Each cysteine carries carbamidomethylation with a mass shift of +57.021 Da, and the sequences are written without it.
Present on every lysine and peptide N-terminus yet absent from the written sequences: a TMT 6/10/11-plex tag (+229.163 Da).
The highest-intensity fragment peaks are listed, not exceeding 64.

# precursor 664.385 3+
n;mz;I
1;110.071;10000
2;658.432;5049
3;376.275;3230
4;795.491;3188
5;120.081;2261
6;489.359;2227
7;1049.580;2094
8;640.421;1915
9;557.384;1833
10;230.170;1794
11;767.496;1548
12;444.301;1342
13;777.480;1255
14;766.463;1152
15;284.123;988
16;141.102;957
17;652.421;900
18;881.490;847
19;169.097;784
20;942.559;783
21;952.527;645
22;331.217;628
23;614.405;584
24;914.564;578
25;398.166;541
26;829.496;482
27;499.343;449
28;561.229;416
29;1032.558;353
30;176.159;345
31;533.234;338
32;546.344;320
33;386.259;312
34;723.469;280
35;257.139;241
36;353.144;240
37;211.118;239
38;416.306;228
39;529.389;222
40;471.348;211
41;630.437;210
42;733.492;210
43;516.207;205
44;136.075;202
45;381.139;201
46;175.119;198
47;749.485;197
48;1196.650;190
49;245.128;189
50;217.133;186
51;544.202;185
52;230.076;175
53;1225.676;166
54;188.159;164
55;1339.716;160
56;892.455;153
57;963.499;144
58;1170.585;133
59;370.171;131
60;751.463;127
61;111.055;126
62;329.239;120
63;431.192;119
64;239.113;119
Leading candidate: TIITHFPADNYIK [firm, 99%]
PTMs: only the fixed ones; Chemical formula: C88[13C]8H149N19[15N]2O24; Theoretical neutral mass: 1990.1293 Da; Explained intensity: 89%; Bonds covered: 12 of 12; From protein: phosphoenolpyruvate carboxykinase (GTP) (NEMVEDRAFT_v1g103590, A7S418); Protein positions: 213-225; Taxon: Nematostella vectensis; Measured neutral mass: 1990.133 Da; Order not shown by the fragments: none
Peaks accounted for: 110.071 immonium H, 120.081 immonium F, 136.075 immonium Y, 141.102 PA-CO internal, 169.097 PA internal, 211.118 TH-CO internal, 217.133 FP-CO internal, 230.076 DN internal, 230.170 whole tag, 239.113 TH internal, 245.128 FP internal, 284.123 PAD internal, 331.217 b1, 376.275 y1, 398.166 PADN internal, 416.306 a2, 431.192 FPAD internal, 444.301 b2, 471.348 y2-H2O, 489.359 y2, 529.389 a3, 557.384 b3, 561.229 PADNY internal, 630.437 a4, 640.421 b4-H2O, 652.421 y3, 658.432 b4, 766.463 y4, 767.496 a5, 777.480 b5-H2O, 795.491 b5, 881.490 y5, 914.564 a6, 942.559 b6, 952.527 y6, 1032.558 y7-NH3, 1049.580 y7, 1196.650 y8, 1225.676 b9, 1339.716 b10

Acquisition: The biological material was derived from Nematostella vectensis. Sample details: material: decellularized mesoglea (extracellular matrix). Protease for the digest: trypsin. Mass spectrometer: Q Exactive.